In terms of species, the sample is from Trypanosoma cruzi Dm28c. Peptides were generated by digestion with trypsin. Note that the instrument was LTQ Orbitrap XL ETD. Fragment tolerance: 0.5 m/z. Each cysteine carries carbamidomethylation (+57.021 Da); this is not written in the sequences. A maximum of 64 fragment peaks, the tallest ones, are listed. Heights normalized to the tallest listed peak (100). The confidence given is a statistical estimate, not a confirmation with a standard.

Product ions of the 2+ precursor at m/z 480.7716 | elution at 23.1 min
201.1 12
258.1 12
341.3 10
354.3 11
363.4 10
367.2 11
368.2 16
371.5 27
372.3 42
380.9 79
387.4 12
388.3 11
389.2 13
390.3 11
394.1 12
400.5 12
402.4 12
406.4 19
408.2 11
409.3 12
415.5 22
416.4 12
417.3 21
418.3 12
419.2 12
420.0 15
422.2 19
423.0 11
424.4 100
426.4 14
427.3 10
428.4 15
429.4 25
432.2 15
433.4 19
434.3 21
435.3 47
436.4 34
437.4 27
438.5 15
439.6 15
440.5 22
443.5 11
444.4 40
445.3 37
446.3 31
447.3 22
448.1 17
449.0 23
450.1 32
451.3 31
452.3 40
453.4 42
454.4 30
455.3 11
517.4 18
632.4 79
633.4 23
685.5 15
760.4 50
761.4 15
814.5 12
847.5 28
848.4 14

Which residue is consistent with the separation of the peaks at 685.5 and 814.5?
Spacing 129.0 -> glutamate (E), residue mass 129.0.

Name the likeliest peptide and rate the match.
LSKDQIEK (high)

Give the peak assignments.
201.1 = b2, 380.9 = y6²⁺, 389.2 = y3, 424.4 = y7²⁺, 444.4 = b4, 517.4 = y4, 632.4 = y5, 633.4 = y5 isotope, 685.5 = b6, 760.4 = y6, 761.4 = y6 isotope, 814.5 = b7, 847.5 = y7, 848.4 = y7 isotope

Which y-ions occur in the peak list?
y3, y4, y5, y6 and y7.

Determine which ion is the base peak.
m/z 424.4: y7²⁺, the last 7 residues (SKDQIEK), charge 2+.

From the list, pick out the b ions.
b2, b4, b6 and b7.

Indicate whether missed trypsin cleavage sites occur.
The peptide has 1, after K3.